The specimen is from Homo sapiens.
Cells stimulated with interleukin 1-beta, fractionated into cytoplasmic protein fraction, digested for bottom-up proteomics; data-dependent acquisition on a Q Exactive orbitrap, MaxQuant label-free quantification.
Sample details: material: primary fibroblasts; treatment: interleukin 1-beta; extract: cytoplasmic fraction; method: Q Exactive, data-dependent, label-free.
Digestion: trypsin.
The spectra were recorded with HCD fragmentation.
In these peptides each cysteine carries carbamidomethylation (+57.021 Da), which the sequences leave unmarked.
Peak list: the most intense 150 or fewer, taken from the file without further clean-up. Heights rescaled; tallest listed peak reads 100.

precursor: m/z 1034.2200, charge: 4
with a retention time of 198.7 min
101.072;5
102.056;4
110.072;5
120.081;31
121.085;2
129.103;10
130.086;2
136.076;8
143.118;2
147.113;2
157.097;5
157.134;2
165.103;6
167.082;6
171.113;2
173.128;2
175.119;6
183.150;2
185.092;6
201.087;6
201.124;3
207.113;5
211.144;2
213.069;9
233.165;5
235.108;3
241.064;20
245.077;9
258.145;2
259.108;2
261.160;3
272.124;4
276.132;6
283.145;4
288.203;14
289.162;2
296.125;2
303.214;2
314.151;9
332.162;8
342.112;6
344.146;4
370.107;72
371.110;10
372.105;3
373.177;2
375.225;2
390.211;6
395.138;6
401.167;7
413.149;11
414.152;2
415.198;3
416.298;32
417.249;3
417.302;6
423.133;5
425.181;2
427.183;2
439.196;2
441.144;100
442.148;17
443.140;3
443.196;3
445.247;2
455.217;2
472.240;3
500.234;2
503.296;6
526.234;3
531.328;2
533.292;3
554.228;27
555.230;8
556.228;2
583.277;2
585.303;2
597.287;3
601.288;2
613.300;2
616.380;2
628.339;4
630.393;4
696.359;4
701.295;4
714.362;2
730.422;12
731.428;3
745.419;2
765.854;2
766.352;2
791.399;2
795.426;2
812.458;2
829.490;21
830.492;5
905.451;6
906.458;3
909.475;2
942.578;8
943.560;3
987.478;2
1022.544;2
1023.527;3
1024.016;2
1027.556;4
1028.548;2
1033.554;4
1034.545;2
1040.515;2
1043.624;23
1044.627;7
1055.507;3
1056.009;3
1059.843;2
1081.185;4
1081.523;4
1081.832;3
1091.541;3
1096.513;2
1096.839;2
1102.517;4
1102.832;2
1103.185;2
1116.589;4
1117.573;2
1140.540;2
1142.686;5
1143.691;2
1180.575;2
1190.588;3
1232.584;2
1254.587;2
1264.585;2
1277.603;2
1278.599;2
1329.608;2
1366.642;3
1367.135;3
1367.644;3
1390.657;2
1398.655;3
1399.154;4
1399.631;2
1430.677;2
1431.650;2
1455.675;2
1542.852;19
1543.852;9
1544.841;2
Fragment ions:
101.07 immonium Q
102.06 immonium E
110.07 immonium H
120.08 immonium F
121.09 immonium F M+1
129.10 y1-18
130.09 y1-17
147.11 y1
303.21 y2
416.30 y3
417.30 y3 M+1
531.33 y4
630.39 y5
745.42 y6
905.45 y7
906.46 y7 M+1
1055.51 y17^2+
1056.01 y17^2+ M+1
1116.59 y9-64
1180.58 y9
Proposed peptide: CPEALFQPSFLGMESCGIHETTFNSIM[Oxidation]KCDVDIRK
Match probability: 90%
Could also be: none close
Calculated mass: 4132.8825 Da
Precursor neutral mass: 4132.851 Da
Order not fixed by the main ion series: C1-I18, H19-I26, M27-K28